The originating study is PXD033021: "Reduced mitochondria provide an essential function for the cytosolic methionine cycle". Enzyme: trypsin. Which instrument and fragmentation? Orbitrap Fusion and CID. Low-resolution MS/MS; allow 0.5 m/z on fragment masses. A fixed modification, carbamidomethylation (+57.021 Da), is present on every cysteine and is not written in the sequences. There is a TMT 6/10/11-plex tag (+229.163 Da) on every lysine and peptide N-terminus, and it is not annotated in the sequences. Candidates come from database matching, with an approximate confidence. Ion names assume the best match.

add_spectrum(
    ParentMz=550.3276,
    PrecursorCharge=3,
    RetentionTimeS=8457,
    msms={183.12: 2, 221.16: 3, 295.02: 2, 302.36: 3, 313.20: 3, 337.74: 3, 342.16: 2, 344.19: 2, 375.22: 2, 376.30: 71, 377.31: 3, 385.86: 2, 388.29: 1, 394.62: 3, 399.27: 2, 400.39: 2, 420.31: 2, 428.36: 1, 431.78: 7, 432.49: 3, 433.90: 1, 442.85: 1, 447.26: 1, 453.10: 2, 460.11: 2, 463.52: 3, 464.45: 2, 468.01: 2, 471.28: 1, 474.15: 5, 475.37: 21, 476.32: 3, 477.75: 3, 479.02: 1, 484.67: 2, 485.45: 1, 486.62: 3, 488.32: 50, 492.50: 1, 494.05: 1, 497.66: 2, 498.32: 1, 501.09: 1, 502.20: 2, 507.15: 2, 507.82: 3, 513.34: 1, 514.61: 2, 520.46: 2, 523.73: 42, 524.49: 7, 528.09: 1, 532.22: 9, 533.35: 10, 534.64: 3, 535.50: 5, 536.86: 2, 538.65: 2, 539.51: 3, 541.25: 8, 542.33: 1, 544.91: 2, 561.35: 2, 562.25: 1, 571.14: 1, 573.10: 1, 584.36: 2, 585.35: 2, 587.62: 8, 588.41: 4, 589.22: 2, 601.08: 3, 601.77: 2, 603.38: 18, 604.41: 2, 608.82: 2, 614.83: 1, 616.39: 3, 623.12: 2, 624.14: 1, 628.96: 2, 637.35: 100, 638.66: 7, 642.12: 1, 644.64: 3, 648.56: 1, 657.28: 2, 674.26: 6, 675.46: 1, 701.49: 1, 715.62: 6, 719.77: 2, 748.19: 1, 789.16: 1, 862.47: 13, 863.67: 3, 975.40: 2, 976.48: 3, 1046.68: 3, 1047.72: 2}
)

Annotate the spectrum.
637.35,b(10)²⁺
376.30,y(1)
488.32,b(7)²⁺
523.73,b(8)²⁺
475.37,y(2)
603.38,y(3)
862.47,b(6)
431.78,b(6)²⁺
377.31,y(1) 13C
616.39,a(4)
863.67,b(6) 13C
476.32,y(2) 13C
337.74,y(4)²⁺
1046.68,b(8)
604.41,y(3) 13C
468.01,y(6)²⁺
1047.72,b(8) 13C

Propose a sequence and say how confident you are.
DDIAAFIAQVK (0.99)

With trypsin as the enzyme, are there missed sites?
Zero missed sites.

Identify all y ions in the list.
y1, y2, y3, y4 and y6.

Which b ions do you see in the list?
b6, b7, b8 and b10.

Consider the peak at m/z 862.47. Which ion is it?
At m/z 862.47 the ion is b(6), which denotes the first 6 residues (DDIAAF), charge 1+.